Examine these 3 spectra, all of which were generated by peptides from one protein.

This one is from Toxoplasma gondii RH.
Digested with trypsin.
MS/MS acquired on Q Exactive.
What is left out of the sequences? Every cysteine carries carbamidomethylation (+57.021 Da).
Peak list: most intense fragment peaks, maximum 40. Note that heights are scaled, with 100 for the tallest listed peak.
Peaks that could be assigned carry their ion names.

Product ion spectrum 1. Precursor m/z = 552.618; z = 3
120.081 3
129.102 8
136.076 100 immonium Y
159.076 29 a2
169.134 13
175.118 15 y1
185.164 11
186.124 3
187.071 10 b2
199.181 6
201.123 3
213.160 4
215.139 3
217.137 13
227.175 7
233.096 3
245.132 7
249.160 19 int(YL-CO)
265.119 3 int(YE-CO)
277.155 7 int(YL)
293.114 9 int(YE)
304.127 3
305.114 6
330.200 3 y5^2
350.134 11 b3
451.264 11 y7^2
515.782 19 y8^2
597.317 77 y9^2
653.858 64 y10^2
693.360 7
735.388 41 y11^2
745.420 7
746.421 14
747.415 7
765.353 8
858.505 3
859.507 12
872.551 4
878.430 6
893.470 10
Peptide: DAYLYELESQLRR
Conf.: 0.99
Competing matches: none close

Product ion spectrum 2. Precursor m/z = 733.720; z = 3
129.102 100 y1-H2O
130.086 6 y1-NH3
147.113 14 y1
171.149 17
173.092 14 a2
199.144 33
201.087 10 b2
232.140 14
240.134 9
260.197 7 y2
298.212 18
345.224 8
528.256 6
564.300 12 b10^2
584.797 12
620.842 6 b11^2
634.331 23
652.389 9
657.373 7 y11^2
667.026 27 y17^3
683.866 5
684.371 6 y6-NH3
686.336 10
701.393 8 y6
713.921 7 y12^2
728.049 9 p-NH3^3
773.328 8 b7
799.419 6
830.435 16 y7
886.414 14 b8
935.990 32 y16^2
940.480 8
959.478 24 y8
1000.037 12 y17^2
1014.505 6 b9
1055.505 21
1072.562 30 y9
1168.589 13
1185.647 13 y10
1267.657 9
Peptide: AEKGEEEIKILEEQQNALK
Conf.: 0.99
Competing matches: none close

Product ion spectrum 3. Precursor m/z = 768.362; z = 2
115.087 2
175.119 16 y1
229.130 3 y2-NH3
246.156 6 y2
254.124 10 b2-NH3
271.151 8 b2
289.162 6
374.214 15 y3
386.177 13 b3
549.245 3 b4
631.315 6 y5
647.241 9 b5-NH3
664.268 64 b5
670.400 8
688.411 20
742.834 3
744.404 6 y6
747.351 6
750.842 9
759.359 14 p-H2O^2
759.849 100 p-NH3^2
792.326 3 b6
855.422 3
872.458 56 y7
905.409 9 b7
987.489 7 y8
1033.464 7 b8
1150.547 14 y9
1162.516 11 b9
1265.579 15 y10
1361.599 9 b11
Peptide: NRDYDQLQEQAR
Conf.: 0.99
Competing matches: none close

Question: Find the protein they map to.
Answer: High molecularmass nuclear antigen, putative (BN1205_025250, B9Q5E6).

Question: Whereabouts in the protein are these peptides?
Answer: NRDYDQLQEQAR (596-607), AEKGEEEIKILEEQQNALK (617-635), DAYLYELESQLRR (691-703).

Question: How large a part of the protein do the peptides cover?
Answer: 44 of 949 amino acid residues (5%).